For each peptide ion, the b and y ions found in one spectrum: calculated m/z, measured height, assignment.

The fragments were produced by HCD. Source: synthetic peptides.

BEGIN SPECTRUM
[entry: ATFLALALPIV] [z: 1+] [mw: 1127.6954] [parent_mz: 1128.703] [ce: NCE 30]
m/z	RelativeIntensity	label
231.170	8	y2+
320.160	15	b3+
328.223	56	y3+
433.245	42	b4+
441.307	25	y4+
504.282	82	b5+
617.366	100	b6+
688.403	83	b7+
801.487	14	b8+
898.540	4	b9+
END SPECTRUM

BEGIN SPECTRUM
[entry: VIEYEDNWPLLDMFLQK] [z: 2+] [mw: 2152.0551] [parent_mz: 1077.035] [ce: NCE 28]
m/z	RelativeIntensity	label
147.113	2	y1+
213.160	21	b2+
275.171	6	y2+
342.202	19	b3+
388.255	8	y3+
505.266	2	b4+
535.324	10	y4+
634.308	2	b5+
666.364	15	y5+
749.335	2	b6+
781.391	20	y6+
863.378	2	b7+
894.475	10	y7+
1007.559	7	y8+
1049.457	10	b8+
1104.612	100	y9+
1290.692	14	y10+
1404.734	6	y11+
1519.761	7	y12+
1648.804	3	y13+
1811.867	2	y14+
END SPECTRUM

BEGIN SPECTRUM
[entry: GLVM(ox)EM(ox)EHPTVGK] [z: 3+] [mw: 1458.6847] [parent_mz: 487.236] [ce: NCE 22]
m/z	RelativeIntensity	label
147.113	8	y1+
171.113	26	b2+
204.134	4	y2+
270.181	11	b3+
384.206	2	y7++
417.217	2	b4+
457.724	4	y8++
501.303	8	y5+
522.245	15	y9++
595.763	79	y10++
645.297	100	y11++
657.297	3	b12++
END SPECTRUM

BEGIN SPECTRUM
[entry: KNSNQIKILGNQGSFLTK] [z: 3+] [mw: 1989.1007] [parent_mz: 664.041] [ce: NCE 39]
m/z	RelativeIntensity	label
147.113	68	y1+
222.614	2	b4++
243.145	16	b2+
248.160	100	y2+
286.643	4	b5++
330.177	8	b3+
361.245	36	y3+
407.233	1	b7++
463.775	14	b8++
508.313	27	y4+
520.317	4	b9++
548.827	3	b10++
572.279	36	b5+
595.345	17	y5+
605.849	5	b11++
652.366	36	y6+
653.380	13	y12++
669.878	2	b12++
685.363	61	b6+
741.905	2	b14++
780.425	20	y7+
813.458	19	b7+
815.439	2	b15++
894.468	10	y8+
926.542	7	b8+
951.489	45	y9+
1039.626	4	b9+
1064.573	28	y10+
1096.647	2	b10+
1177.658	11	y11+
1305.753	9	y12+
END SPECTRUM

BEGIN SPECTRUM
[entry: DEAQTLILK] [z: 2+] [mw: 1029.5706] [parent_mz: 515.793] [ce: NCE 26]
m/z	RelativeIntensity	label
147.113	12	y1+
245.077	73	b2+
260.197	17	y2+
316.114	12	b3+
358.239	1	y6++
373.281	10	y3+
393.758	6	y7++
444.173	3	b4+
486.365	7	y4+
545.220	3	b5+
587.413	34	y5+
658.304	3	b6+
715.471	35	y6+
771.388	3	b7+
786.508	100	y7+
884.472	1	b8+
END SPECTRUM

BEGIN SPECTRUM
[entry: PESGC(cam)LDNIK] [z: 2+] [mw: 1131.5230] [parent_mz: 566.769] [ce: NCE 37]
m/z	RelativeIntensity	label
147.113	90	y1+
227.103	75	b2+
260.197	13	y2+
374.240	30	y3+
489.267	37	y4+
602.351	10	y5+
759.298	11	b7+
819.403	17	y7+
906.435	100	y8+
1035.478	46	y9+
END SPECTRUM